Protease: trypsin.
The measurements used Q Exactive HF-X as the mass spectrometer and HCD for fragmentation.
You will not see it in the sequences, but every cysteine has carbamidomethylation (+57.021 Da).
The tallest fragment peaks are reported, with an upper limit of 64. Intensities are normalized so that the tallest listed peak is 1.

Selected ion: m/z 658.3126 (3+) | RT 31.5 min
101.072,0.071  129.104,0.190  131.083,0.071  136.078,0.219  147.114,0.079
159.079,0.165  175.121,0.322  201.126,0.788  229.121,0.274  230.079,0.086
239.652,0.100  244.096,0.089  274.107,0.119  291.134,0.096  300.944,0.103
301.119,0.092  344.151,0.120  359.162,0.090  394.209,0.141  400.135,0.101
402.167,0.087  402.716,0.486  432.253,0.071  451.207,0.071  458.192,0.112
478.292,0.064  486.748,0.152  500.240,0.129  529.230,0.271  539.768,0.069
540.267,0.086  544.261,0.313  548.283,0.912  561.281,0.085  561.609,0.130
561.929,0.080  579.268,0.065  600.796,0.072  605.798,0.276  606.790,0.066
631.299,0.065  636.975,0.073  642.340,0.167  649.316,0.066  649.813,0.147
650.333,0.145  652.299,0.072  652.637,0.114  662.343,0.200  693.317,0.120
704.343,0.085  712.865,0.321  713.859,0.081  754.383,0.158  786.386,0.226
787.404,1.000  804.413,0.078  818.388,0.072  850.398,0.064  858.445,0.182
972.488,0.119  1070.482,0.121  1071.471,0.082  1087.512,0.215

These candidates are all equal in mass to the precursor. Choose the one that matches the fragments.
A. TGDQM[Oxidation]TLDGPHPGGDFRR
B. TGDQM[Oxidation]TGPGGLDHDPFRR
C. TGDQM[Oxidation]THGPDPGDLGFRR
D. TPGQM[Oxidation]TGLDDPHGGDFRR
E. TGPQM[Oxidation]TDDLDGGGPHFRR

Result: A, TGDQM[Oxidation]TLDGPHPGGDFRR. For the b and y ions, the match counts are 13 for A, 10 for B, 10 for C, 4 for D and 4 for E.

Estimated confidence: 99%
Assignments: imm(Q) (101.072) | a2 (131.083) | b2 (159.079) | y1 (175.121) | internal-GGD (230.079) | y3++ (239.652) | b3 (274.107) | internal-GDQ (301.119) | b4 (402.167) | y7++ (402.716) | y3 (478.292) | y10-NH3++ (539.768) | y10-NH3++ isotope (540.267) | y10++ (548.283) | y11++ (605.798) | p-CH4SO+++ (636.975) | p-H2O+++ (652.299) | p-NH3+++ (652.637) | y12++ (662.343) | y13-NH3++ (704.343) | y13++ (712.865) | y14-CH4SO++ (754.383) | y14++ (786.386) | y7-NH3 (787.404) | y7 (804.413)